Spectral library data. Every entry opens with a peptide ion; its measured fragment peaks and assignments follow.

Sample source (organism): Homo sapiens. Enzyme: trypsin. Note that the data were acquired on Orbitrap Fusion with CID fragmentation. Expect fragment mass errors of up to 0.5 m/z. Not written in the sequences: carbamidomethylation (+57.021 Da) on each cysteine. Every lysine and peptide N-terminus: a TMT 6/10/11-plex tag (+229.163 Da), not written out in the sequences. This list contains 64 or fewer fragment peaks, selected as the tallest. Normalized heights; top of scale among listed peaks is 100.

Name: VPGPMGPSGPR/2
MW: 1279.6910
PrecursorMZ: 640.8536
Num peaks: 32
230.12 19
301.19 18 a1
329.23 33 b1 or y3
330.23 1
399.56 2
476.76 5 y10++
483.20 1
513.31 2
553.32 1
570.22 2 y6
608.01 2
608.84 15
609.66 1
619.55 3
625.96 3
631.94 4 precursor-H2O++
684.44 4
685.12 2
711.20 2
768.41 2 b6
776.57 1
798.40 2
855.44 2
935.37 1
952.42 100 y10
953.40 11 y10 iso1
1009.46 2 b9
1051.45 3
1123.55 3
1124.46 2
1125.45 2
1126.47 2
Match confidence: 99%

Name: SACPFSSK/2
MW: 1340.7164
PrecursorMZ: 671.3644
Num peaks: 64
230.10 19
248.18 19
317.16 11 b1
329.21 6
372.29 7
376.22 12 y1
388.27 10 b2
400.25 14
463.20 10 y2
471.37 6
520.20 12 a3
536.32 9
548.19 47 b3
550.37 24 y3
551.20 9 y3 iso1
593.05 7
610.48 6
627.25 7 b4-H2O
638.65 7
639.45 16
640.41 10
641.41 10
642.52 6
643.33 15
644.15 7
646.85 9
647.69 16
649.06 13
649.89 7
651.41 7
653.35 14
656.22 23
656.88 8
661.06 7
662.47 44 precursor-H2O++
665.88 12
690.64 9
697.38 10 y4
717.30 6
737.41 9
759.58 10
776.50 7 y5-H2O
782.15 6
792.29 34 b5
794.40 69 y5
806.12 8
812.43 100
821.69 6
842.88 24
843.54 8
942.43 16
954.39 20 y6
966.45 14 b7
984.52 6
1013.66 8
1025.42 18 y7
1112.50 22
1139.70 8
1167.56 7
1184.60 16
1185.50 23
1186.60 16
1187.60 47
1188.54 6
Match confidence: 99%